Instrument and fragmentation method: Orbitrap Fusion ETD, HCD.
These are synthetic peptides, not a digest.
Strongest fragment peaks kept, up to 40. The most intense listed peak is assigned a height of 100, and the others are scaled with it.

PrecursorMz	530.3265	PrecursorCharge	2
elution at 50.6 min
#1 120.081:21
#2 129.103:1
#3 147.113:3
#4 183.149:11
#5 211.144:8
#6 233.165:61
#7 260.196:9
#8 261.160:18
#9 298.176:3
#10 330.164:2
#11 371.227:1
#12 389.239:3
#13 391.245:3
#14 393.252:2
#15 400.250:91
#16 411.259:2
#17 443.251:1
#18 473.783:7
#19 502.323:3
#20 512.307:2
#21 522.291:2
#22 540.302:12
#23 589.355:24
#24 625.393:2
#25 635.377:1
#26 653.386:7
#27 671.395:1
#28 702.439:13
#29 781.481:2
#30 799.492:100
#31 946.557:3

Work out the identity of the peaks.
y7 at 799.492; y7++ at 400.250; a2 at 233.165; y5 at 589.355; imm. F at 120.081; b2 at 261.160; y6 at 702.439; int(PLSLE) at 540.302; int(PL-CO) at 183.149; y2 at 260.196; int(PL) at 211.144; int(PLSLEL) at 653.386; y8++ at 473.783; y8 at 946.557; y7-H2O++ at 391.245; y1 at 147.113; y3 at 389.239; int(PLS) at 298.176; y4 at 502.323; int(SLE) at 330.164; y7-H2O at 781.481; int(PLSL) at 411.259; y3-H2O at 371.227; y1-H2O at 129.103; int(LSLE) at 443.251

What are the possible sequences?
IFPLSLELK - high